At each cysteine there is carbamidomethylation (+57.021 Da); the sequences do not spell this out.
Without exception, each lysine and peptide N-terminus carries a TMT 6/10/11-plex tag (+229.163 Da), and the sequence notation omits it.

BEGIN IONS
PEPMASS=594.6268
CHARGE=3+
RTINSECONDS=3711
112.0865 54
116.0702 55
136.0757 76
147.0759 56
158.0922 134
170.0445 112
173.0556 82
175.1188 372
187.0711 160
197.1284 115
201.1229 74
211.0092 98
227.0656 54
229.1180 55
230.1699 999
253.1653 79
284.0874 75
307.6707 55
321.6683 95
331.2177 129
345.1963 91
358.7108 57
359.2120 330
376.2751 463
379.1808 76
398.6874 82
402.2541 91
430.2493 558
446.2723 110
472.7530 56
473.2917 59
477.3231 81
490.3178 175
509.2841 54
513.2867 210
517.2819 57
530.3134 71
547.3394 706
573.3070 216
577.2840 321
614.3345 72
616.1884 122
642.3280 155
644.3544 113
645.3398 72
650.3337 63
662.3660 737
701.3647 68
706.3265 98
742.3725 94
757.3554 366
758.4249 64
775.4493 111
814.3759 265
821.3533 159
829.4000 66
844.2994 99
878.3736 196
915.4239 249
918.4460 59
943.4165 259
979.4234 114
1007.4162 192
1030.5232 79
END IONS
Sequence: EAM[Oxidation]EDGEIDGNK, probability 0.99
Mods: oxidation on M3
Calculated monoisotopic mass: 1780.8555 Da
Bond coverage: 11 of 11
Taxon: Homo sapiens
Measured neutral mass: 1780.859 Da
Order taken from the database: none
Peak annotations: 230.1699 tag ion, 662.3660 y4, 547.3394 y3, 430.2493 b2, 376.2751 y1, 757.3554 b5-CH4SO, 359.2120 b1, 577.2840 b3, 814.3759 b6-CH4SO, 943.4165 b7-CH4SO, 513.2867 b3-CH4SO, 878.3736 b6, 1007.4162 b7, 490.3178 y2, 187.0711 int GE, 821.3533 b5, 642.3280 b4-CH4SO, 331.2177 a1, 979.4234 a7, 644.3544 y4-H2O, 775.4493 y5, 706.3265 b4, 402.2541 a2, 173.0556 int DG, 201.1229 int ID-CO, 645.3398 y4-NH3, 530.3134 y3-NH3, 758.4249 y5-NH3, 473.2917 y2-NH3, 229.1180 int ID

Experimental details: Material from Homo sapiens was analysed. Conditions of this sample: strain: MIA PaCa-2; material: cells. Peptides were produced with trypsin as the protease. Spectra were acquired on Q Exactive.